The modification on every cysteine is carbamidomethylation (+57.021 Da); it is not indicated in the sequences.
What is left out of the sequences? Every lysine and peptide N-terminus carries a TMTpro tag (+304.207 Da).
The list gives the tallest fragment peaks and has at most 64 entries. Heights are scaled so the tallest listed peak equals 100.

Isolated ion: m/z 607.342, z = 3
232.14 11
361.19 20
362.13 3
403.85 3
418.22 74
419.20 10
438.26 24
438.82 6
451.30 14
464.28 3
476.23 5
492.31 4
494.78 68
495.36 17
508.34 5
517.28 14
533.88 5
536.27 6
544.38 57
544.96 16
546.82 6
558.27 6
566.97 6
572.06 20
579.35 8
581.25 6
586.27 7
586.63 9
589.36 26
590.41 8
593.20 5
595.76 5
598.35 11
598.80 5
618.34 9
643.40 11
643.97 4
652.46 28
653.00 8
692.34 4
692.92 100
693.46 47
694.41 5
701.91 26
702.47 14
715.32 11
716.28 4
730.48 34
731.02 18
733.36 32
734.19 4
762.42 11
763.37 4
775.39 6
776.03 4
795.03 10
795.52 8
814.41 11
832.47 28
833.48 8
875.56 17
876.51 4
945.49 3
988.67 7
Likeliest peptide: QTLDLLVDTVGEGR (0.99)
Share of listed intensity explained: 67% | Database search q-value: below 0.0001 | Species: Streptomyces formicae
Peaks accounted for:
m/z 692.92: b10-H2O++
m/z 418.22: y4
m/z 494.78: b6++
m/z 544.38: b7++
m/z 730.48: b11++
m/z 733.36: y7
m/z 832.47: y8
m/z 652.46: b9++
m/z 701.91: b10++
m/z 438.26: b5++
m/z 361.19: y3
m/z 875.56: b5
m/z 517.28: y5
m/z 814.41: b13-H2O++ or y8-H2O
m/z 643.40: b9-H2O++
m/z 232.14: y2
m/z 762.42: b4
m/z 715.32: y7-H2O
m/z 419.20: y4 13C
m/z 795.03: b12++
m/z 618.34: y6
m/z 833.48: y8 13C
m/z 988.67: b6
m/z 876.51: b5 13C
m/z 734.19: y7 13C
m/z 716.28: y7-H2O 13C
m/z 763.37: b4 13C
m/z 464.28: y9-H2O++
m/z 945.49: y9
m/z 362.13: y3 13C

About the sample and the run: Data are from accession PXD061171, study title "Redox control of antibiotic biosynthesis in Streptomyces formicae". The biological material was derived from Streptomyces formicae. enzyme=trypsin. Instrument: Orbitrap Eclipse (fragmentation by CID). Fragment tolerance: 0.5 m/z.